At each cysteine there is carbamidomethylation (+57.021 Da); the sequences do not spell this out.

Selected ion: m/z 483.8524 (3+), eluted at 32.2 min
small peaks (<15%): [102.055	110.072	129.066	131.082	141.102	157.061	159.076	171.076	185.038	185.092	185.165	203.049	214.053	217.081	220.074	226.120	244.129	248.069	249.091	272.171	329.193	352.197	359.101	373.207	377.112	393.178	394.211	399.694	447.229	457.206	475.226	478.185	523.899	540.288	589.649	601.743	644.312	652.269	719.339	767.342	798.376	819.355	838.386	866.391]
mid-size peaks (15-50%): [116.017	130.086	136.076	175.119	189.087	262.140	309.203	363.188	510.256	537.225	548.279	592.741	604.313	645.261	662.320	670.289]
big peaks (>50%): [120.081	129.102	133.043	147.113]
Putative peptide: CSECDKCFTDK, probability 99%
Mods: only the fixed ones
Backbone bonds with an ion: 10 of 10
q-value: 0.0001
Observed mass: 1448.535 Da
Residues the ladder does not order: none
Annotated peaks: 102.055 is immonium E, 120.081 is immonium F, 129.102 is y1-H2O, 130.086 is y1-NH3, 133.043 is a1, 147.113 is y1, 189.087 is internal-SE-CO, 217.081 is internal-SE, 220.074 is a2, 244.129 is y2-H2O, 248.069 is b2, 262.140 is y2, 359.101 is b3-H2O, 363.188 is y3, 377.112 is b3, 399.694 is y6++, 457.206 is y7++, 510.256 is y4, 537.225 is y8++, 592.741 is y9-H2O++, 601.743 is y9++, 645.261 is y10++, 652.269 is y5-H2O, 670.289 is y5, 798.376 is y6

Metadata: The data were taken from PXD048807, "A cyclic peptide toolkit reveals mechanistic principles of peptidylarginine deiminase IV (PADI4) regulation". The sample derives from Mus musculus. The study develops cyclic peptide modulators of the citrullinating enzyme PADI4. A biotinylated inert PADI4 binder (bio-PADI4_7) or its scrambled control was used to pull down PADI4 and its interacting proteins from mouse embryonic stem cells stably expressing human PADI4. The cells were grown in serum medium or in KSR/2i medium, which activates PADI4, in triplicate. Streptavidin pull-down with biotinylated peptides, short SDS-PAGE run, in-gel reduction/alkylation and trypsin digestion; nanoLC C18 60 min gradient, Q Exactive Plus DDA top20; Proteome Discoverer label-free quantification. Sample details: strain: E14 mouse embryonic stem cells; material: cell lysate; genotype: stable expression of human PADI4; extract: cyclic peptide pull-down. The peptides come from proteins digested with trypsin. Fragmentation | HCD.